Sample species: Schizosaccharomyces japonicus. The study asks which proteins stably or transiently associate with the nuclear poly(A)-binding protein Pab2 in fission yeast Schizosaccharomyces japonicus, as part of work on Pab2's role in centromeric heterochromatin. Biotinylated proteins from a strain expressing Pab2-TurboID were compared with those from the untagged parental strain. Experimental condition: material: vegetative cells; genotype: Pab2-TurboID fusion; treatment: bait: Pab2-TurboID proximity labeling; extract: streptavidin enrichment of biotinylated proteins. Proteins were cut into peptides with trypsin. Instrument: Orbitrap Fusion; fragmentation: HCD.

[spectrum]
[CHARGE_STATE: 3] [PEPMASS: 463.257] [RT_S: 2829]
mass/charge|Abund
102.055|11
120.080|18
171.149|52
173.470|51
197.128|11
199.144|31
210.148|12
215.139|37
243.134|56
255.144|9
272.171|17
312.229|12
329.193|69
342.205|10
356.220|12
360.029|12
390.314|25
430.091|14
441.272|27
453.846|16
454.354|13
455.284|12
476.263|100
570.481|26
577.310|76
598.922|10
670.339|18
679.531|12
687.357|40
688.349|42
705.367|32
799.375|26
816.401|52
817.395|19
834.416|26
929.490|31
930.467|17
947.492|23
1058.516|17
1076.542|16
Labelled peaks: y2 +PR = 272.171, y3 +G = 329.193, y4 +F = 476.263, y5 +T = 577.310, y6 +Q = 705.367, y7 +E = 834.416, y8 +I = 947.492, y9 +E = 1076.542, b2 +VV = 199.144, b3 +L = 312.229, b4 +E = 441.272, y2-NH3 = 255.144, y6-H2O = 687.357, y6-NH3 = 688.349, y7-H2O = 816.401, y7-NH3 = 817.395, y8-H2O = 929.490, y8-NH3 = 930.467, y9-H2O = 1058.516, a2 = 171.149, int(LE-CO) = 215.139, int(LE) = 243.134, int(VLE) = 342.205, int(LEI) = 356.220, int(VLEI) = 455.284, imm E = 102.055, imm F = 120.080
Rank 1: VVLEIEQTFGPR - very strong, 99%
Molecular formula: C63H102N16O19 | Calculated monoisotopic mass: 1386.7507 Da | Share of listed intensity explained: 78% | Protein: Serpine1 like protein (oga1, B6K6P6) | Position in protein: 225-236 | Protein's organism: Schizosaccharomyces japonicus | Order not shown by the fragments: P11-R12